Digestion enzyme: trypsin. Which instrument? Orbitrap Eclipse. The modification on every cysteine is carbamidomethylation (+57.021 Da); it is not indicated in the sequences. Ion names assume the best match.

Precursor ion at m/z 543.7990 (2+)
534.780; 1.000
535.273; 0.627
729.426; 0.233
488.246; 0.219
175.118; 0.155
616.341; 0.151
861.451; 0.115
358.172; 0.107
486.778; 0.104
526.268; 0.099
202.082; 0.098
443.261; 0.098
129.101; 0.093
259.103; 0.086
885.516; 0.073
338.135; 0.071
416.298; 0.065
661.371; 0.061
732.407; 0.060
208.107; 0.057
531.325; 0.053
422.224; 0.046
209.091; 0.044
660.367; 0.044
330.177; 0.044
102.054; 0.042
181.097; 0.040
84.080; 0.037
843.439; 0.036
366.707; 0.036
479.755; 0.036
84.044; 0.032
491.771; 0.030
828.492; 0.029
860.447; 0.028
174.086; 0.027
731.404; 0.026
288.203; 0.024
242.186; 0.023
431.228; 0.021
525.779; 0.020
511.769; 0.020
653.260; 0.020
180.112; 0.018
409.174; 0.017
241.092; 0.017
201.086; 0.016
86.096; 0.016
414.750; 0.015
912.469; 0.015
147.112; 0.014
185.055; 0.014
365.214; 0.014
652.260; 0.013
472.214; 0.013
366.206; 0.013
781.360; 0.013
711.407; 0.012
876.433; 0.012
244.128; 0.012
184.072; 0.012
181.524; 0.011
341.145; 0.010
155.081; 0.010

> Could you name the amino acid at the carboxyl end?
It is arginine (R).

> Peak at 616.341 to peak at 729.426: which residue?
Difference 113.085, in line with leucine or isoleucine (L/I) (residue mass 113.084).

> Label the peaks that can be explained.
mz,ion
175.118,y1 +R
488.246,y4 +PTD
616.341,y5 +K
729.426,y6 +I
365.214,y6^2+
828.492,y7 +V
414.750,y7^2+
885.516,y8 +G
443.261,y8^2+
486.778,y9^2+ +S
202.082,b2 +NS
259.103,b3 +G
358.172,b4 +V
912.469,b9
711.407,y6-H2O
184.072,b2-H2O
185.055,b2-NH3
241.092,b3-H2O
341.145,b4-NH3
174.086,a2
330.177,a4
244.128,int SGV
84.080,imm(K-NH3)
86.096,imm(L/I)

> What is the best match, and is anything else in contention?
NSGVIKPTDR (very strong, 99%)
Probably mixed in: QPEAEDKIR/2 at m/z 543.28, with y2 288.203, y3 416.298, y4 531.325, y5 660.367, y6 731.404, y7 860.447